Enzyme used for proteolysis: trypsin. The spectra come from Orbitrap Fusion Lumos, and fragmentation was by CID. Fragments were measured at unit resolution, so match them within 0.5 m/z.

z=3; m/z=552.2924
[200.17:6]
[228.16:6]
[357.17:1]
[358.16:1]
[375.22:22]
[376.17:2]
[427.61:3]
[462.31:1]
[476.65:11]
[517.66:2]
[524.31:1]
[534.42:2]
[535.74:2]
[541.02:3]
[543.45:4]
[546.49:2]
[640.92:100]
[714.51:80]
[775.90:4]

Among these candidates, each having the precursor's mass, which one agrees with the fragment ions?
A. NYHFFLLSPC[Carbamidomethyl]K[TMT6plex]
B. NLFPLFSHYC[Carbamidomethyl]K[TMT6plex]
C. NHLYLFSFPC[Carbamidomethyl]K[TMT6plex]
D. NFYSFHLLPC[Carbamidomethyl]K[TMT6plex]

The answer is NLFPLFSHYC[Carbamidomethyl]K[TMT6plex], option B. b and y ions that find a matching peak: 1 for A, 6 for B, 2 for C and 1 for D.

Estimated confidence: 99%
Peak annotations:
- y8++, 640.92
- y9++, 714.51
- b3, 375.22
- y9+++, 476.65
- b2, 228.16
- a2, 200.17
- y8+++, 427.61